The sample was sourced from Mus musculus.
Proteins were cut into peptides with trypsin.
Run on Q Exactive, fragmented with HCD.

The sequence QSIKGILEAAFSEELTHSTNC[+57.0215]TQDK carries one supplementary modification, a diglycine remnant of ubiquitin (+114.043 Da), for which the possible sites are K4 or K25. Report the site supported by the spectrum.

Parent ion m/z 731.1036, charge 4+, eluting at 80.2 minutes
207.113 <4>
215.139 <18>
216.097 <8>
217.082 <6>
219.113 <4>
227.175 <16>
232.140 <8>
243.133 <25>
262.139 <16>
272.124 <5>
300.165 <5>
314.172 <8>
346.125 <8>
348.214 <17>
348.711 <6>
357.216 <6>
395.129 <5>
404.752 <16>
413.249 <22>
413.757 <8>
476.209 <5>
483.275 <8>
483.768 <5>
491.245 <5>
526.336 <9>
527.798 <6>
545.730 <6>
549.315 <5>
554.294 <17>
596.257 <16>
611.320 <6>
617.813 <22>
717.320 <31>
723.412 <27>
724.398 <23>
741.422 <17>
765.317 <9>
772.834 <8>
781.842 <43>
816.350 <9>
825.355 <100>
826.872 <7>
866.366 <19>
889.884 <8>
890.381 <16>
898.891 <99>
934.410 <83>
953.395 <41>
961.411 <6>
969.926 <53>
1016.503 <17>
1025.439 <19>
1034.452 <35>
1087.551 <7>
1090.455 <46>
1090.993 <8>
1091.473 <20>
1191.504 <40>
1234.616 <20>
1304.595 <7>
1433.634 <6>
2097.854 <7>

It is K4, and not K25, that fits y14++ at 825.355, y15++ at 898.891 and y16++ at 934.410. K4 bears the modification, and the peptide is QSIK[+114.0429]GILEAAFSEELTHSTNC[+57.0215]TQDK.

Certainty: 99%
Assignments:
262.139,y2
491.245,y4
765.317,y6
866.366,y7
953.395,y8
1090.455,y9
545.730,y9++
1191.504,y10
596.257,y10++
1304.595,y11
1433.634,y12
717.320,y12++
781.842,y13++
825.355,y14++
898.891,y15++
934.410,y16++
969.926,y17++
1034.452,y18++
1090.993,y19++
216.097,b2
741.422,b6
527.798,b9++
772.834,y13-H2O++
816.350,y14-H2O++
889.884,y15-H2O++
890.381,y15-NH3++
961.411,y17-NH3++
1025.439,y18-H2O++
554.294,b4-NH3
611.320,b5-NH3
723.412,b6-H2O
724.398,b6-NH3
483.275,b8-H2O++
483.768,b8-NH3++
215.139,internal-LT
217.082,internal-SE
219.113,internal-AF
227.175,internal-IL
243.133,internal-LE
272.124,internal-EAA
300.165,internal-K[+114.0429]G
314.172,internal-LEA
346.125,internal-SEE
413.249,internal-IK[+114.0429]G
526.336,internal-IK[+114.0429]GI